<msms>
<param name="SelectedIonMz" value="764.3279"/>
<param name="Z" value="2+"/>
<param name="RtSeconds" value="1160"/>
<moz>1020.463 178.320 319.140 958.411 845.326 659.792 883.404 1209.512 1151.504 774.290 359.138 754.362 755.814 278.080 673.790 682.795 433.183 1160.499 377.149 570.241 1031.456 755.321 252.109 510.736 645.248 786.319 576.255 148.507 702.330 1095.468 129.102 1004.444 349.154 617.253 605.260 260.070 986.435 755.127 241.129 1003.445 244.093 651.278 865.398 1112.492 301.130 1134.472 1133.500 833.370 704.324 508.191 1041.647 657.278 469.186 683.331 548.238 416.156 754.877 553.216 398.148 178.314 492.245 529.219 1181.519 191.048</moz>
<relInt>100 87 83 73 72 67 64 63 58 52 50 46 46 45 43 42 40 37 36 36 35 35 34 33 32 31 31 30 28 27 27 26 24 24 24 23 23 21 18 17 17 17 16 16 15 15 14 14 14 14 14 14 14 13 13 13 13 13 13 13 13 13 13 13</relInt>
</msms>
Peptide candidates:
- SCSVMHEALHNHY (99%)
Mods: none; Backbone bonds with an ion: 11 of 12; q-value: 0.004
Interpreted peaks: {"y2": 319.140, "y3": 433.183, "y4": 570.241, "y5": 683.331, "y6": 754.362, "y7": 883.404, "y8": 1020.463, "y8++": 510.736, "y9": 1151.504, "y9++": 576.255, "b2": 191.048, "b3": 278.080, "b4": 377.149, "b5": 508.191, "b6": 645.248, "b7": 774.290, "b8": 845.326, "b9": 958.411, "b10": 1095.468, "b10++": 548.238, "b11": 1209.512, "b11++": 605.260, "b12++": 673.790, "y2-H2O": 301.130, "y3-NH3": 416.156, "y4-NH3": 553.216, "y7-H2O": 865.398, "y8-NH3": 1003.445, "y9-H2O": 1133.500, "y9-NH3": 1134.472, "b3-H2O": 260.070, "b4-H2O": 359.138, "a4": 349.154, "a6": 617.253, "a11": 1181.519, "precursor-H2O++": 755.321, "precursor-NH3++": 755.814, "int. HN": 252.109, "int. MHE": 398.148, "int. MHEA": 469.186}

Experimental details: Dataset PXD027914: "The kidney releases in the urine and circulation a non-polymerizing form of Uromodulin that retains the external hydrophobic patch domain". Origin (species): Homo sapiens. Recorded for this sample: method: Orbitrap Fusion Lumos, chymotrypsin digest, EThcD. Proteolysis was carried out with chymotrypsin. Note that fragmentation was by HCD.